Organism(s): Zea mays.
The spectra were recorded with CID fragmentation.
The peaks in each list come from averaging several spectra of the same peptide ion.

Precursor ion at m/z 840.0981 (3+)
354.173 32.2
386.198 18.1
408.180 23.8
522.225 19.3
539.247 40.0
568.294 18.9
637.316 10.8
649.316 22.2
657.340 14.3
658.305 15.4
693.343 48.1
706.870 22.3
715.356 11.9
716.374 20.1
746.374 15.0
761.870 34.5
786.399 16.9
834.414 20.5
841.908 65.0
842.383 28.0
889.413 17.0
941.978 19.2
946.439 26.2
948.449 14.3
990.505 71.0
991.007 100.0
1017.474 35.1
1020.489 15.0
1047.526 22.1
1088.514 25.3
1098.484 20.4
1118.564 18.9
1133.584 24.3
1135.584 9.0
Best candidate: NPAAANPPSSLLPTVAAGSSFGAQHR
Reliability: 99%
Formula: C109H172N34O35; Calculated mass: 2517.2724 Da; Cleavages seen: 13 of 25; Order taken from the database: N1-A3, P8-L11, P13-V15, G22-R26
Marked peaks: {"y5+": 568.29, "y6+": 715.36, "y8+": 889.41, "y9+": 946.44, "y10+": 1017.47, "y11+": 1088.51, "y14++": 693.34, "y19++": 941.98, "y20++": 990.51, "y21++": 1047.53, "y23++": 1118.56, "b4+": 354.17, "b6+": 539.25, "b11+": 1020.49, "b12+": 1133.58, "b5-NH3+": 408.18, "b6-NH3+": 522.23, "p-NH3+++": 834.41, "y20++ iso1": 991.01}